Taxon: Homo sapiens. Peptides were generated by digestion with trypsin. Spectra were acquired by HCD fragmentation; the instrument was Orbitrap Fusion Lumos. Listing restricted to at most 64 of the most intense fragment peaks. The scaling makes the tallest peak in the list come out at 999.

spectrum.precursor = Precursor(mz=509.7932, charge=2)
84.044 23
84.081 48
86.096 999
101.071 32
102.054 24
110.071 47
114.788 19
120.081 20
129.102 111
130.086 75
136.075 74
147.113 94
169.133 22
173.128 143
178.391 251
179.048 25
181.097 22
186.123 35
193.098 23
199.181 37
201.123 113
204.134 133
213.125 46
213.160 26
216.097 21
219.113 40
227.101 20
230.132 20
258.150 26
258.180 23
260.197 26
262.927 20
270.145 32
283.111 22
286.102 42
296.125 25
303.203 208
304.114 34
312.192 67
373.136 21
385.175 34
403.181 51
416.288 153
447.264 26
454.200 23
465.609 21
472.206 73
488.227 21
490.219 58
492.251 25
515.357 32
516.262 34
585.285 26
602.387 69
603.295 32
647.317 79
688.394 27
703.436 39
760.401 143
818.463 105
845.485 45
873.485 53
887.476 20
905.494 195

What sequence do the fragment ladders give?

With a charge of 2+, the precursor at m/z 509.7932 amounts to 1017.572 Da as a neutral molecule.

The y series goes from the C-terminus, and its starting value is water plus a proton (19.018):
y1 147.113: +128.095 = K
y2 204.134: +57.021 = G
y3 303.203: +99.069 = V
y(n) 703.436: +400.233 = a gap (residues unknown)
y(n) 818.463: +115.027 = D
y(n) 905.494: +87.031 = S
MH+ - last y ion: 113.09 = L/I

Stepping through the b ions from the N-terminus, beginning from a proton (1.007):
b2 201.123: +200.116 = tentatively L/I + S, or T + V, order unknown
b(n) 516.262: +315.139 = tentatively E + W, order unknown

From b 516.262, y 703.436 and the neutral mass: 200.11 = tentatively L/I + S, or T + V, order unknown
From b 516.262, y 303.203 and the neutral mass: 200.12 = tentatively L/I + S, or T + V, order unknown

That gives LSD{200.11}{200.12}VGK; these steps do not settle the rest. Leu and Ile weigh the same, so both are written L.

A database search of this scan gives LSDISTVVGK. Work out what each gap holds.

The gap of 200.11 is IS, calculated 200.116.
The gap of 200.12 is TV, calculated 200.116.
Its calculated mass is 1017.571 Da, and the precursor gives 1017.572.

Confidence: 0.98
Peak labels:
L/I immonium: 86.096
y3: 303.203
y9: 905.494
a2: 173.128
y2: 204.134
b2: 201.123
y1-H2O: 129.102
y8: 818.463
y1: 147.113
y1-NH3: 130.086
internal-SDIS: 403.181
K-NH3 immonium: 84.081
y7: 703.436
y2-H2O: 186.123
b5: 516.262
y9-H2O: 887.476